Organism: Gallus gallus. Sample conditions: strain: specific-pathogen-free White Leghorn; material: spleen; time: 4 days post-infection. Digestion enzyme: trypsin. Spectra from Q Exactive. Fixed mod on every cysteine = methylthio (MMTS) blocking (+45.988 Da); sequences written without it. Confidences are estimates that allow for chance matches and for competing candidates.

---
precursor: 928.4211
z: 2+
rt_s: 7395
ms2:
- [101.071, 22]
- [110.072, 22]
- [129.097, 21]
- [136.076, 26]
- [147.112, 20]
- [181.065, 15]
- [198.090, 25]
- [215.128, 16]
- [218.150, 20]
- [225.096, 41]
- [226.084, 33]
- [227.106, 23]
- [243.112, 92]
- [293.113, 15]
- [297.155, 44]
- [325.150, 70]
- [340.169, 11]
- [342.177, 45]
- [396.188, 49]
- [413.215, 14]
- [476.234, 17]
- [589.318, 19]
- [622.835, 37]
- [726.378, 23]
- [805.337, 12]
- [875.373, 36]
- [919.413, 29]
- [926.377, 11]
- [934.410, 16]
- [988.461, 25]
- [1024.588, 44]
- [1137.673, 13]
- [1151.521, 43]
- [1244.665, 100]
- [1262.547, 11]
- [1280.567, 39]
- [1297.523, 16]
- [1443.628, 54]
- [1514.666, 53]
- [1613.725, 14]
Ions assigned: 147.112 [y1] | 218.150 [y2] | 476.234 [y4] | 589.318 [y5] | 726.378 [y6] | 875.373 [y7] | 988.461 [y8] | 1151.521 [y9] | 1280.567 [y10] | 1443.628 [y11] | 1514.666 [y12] | 1613.725 [y13] | 243.112 [b2] | 342.177 [b3] | 413.215 [b4] | 1262.547 [y10-H2O] | 225.096 [b2-H2O] | 226.084 [b2-NH3] | 325.150 [b3-NH3] | 396.188 [b4-NH3] | 101.071 [a1] | 919.413 [precursor-H2O^2+] | 293.113 [int YE] | 110.072 [immonium H] | 136.076 [immonium Y]
First choice: QNVAYEYLCHLEEAK
Confidence: very high
Modifications: only the fixed ones; Precursor error: -0.2 ppm; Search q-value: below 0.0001; Protein's organism: Gallus gallus; Precursor neutral mass: 1854.828 Da; Residues whose order the peaks leave open: Q1-N2